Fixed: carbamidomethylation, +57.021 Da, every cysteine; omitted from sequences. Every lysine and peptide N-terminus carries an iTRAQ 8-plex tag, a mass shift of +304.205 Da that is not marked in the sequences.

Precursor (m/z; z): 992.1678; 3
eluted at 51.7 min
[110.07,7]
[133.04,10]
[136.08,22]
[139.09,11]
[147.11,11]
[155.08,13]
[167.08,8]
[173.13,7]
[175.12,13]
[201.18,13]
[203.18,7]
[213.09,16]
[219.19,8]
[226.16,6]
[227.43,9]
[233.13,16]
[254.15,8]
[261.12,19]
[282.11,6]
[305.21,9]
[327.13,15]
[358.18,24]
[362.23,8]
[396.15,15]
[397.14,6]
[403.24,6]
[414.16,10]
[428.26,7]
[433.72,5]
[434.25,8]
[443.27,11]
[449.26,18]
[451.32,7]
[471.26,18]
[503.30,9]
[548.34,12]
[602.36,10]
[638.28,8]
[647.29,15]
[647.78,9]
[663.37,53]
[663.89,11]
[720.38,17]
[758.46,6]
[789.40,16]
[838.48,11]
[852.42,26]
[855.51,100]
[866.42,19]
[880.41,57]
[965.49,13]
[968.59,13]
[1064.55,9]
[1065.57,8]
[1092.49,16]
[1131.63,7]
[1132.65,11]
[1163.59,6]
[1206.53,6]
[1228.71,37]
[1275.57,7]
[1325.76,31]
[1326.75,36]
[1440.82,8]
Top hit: GSVDGCPDNSLENPPYLPGVVGGTLR, 99%
Error: +0.2 ppm | Cleavages seen: 17 of 25 | Protein match: Lysosomal alpha-glucosidase (GAA, A0A452EV92) | Residues: 515-540 | Species: Capra hircus | Neutral mass: 2973.482 Da
What each peak is: 175.12 = y(1), 503.30 = y(5), 602.36 = y(6), 758.46 = y(8), 855.51 = y(9), 428.26 = y(9)++, 968.59 = y(10), 1131.63 = y(11), 1228.71 = y(12), 1325.76 = y(13), 362.23 = b(1), 449.26 = b(2), 548.34 = b(3), 663.37 = b(4), 720.38 = b(5), 880.41 = b(6), 1092.49 = b(8), 1206.53 = b(9), 838.48 = y(9)-NH3, 1275.57 = b(10)-H2O, 852.42 = a(6), 155.08 = internal PG, 213.09 = internal PD, 233.13 = internal PY-CO, 254.15 = internal PGV, 261.12 = internal PY, 327.13 = internal PDN, 358.18 = internal PPY, 414.16 = internal PDNS, 471.26 = internal PPYL, 133.04 = immonium C(cam), 136.08 = immonium Y, 1326.75 = y(13) iso1

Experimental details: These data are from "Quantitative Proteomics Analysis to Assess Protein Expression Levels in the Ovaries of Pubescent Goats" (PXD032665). This sample is of Capra hircus origin. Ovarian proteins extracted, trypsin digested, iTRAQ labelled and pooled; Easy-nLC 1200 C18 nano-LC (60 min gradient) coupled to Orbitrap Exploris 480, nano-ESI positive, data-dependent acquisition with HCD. Digest: trypsin.